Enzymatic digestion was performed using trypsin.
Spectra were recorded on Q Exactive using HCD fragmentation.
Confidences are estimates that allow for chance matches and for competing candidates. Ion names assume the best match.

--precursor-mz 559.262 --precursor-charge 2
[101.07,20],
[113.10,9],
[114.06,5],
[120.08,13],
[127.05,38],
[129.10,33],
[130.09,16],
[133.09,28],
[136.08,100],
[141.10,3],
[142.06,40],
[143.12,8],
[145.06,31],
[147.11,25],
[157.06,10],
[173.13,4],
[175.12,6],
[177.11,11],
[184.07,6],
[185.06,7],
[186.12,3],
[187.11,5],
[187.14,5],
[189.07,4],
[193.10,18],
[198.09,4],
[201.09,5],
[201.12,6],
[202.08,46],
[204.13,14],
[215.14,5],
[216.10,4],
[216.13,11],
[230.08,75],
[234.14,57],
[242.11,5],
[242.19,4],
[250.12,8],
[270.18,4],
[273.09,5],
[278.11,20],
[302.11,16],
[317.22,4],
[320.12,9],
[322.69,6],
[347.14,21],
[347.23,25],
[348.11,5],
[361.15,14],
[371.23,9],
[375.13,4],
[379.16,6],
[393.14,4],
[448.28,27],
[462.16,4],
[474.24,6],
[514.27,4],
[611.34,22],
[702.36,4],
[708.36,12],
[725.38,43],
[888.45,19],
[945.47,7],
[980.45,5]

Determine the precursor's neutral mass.
The expression (m/z − 1.00728) × 2 evaluates to 1116.509 Da.

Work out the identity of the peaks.
147.11 [y1], 234.14 [y2], 347.23 [y3], 448.28 [y4], 611.34 [y5], 725.38 [y6], 888.45 [y7], 945.47 [y8], 230.08 [b2], 393.14 [b3], 129.10 [y1-H2O], 130.09 [y1-NH3], 216.13 [y2-H2O], 708.36 [y6-NH3], 375.13 [b3-H2O], 145.06 [a1], 202.08 [a2], 173.13 [int LS-CO], 187.14 [int TL-CO], 201.12 [int LS], 215.14 [int TL], 250.12 [int YN-CO], 278.11 [int YN], 361.15 [int NYT-H2O], 379.16 [int NYT], 136.08 [imm(Y)]

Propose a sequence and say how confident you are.
[Carbamidomethyl]-DGYNYTLSK (prob. 85%); D[Carbamidomethyl]GYNYTLSK (prob. 5%)
Same sequence; the site is what is uncertain.

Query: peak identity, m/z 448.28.
The ion y4 accounts for m/z 448.28: the last 4 residues (TLSK), charge 1+.